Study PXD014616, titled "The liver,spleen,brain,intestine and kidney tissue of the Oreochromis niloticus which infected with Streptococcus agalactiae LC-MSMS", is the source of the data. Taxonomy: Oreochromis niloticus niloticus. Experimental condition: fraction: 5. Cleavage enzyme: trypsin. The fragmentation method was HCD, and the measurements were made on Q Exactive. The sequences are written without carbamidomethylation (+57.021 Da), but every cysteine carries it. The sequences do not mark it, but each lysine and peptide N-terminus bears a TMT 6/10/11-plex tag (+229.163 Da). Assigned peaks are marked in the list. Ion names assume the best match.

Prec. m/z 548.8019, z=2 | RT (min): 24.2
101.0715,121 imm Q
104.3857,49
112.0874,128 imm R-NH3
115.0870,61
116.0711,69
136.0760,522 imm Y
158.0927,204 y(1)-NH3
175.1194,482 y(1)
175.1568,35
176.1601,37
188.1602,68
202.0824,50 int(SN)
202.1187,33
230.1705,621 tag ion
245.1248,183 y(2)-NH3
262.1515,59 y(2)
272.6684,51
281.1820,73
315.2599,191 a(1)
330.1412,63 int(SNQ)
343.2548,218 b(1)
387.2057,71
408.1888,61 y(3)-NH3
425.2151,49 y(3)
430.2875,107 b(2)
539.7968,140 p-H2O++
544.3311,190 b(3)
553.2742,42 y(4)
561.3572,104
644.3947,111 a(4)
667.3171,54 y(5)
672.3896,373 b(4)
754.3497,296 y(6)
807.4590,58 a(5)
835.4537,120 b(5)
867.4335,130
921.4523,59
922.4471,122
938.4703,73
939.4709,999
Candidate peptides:
1) ISNQYSR | 0.99
Mods: only the fixed ones | Matched intensity: 69% | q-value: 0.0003 | Protein: Metalloendopeptidase (LOC100699707, A0A669CGE3) | Position in protein: 78-84 | Taxon: Oreochromis niloticus | Observed mass: 1095.589 Da